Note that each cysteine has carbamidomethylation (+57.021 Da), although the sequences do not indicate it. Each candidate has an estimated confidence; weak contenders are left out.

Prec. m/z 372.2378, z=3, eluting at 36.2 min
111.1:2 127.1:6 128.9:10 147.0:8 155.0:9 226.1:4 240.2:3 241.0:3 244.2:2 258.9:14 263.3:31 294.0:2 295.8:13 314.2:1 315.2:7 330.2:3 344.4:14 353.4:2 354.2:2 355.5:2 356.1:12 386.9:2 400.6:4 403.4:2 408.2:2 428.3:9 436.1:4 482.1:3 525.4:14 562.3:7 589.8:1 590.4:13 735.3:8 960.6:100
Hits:
  GPPKPLPIAPK | 99%
Modifications: none
Source protein: Uncharacterized protein (NPIL_72651, A0A8X6IZR8)
Organism: Nephila pilipes
Observed mass: 1113.692 Da
Residues the ladder does not order: G1-P2, P3-L6, A9-P10
Assigned peaks: [(127.1, "a2"), (147.0, "y1"), (155.0, "b2"), (226.1, "y2-H2O"), (263.3, "y5(2+)"), (295.8, "b6(2+)"), (315.2, "y3"), (344.4, "b7(2+)"), (400.6, "b8(2+)"), (428.3, "y4"), (525.4, "y5"), (590.4, "b6"), (960.6, "y9")]

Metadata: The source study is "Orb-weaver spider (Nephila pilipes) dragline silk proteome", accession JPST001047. organism=Nephila pilipes. Sample conditions: material: dragline silk. Proteins were digested with trypsin. Which instrument? LTQ Orbitrap. Fragment tolerance: 0.5 m/z.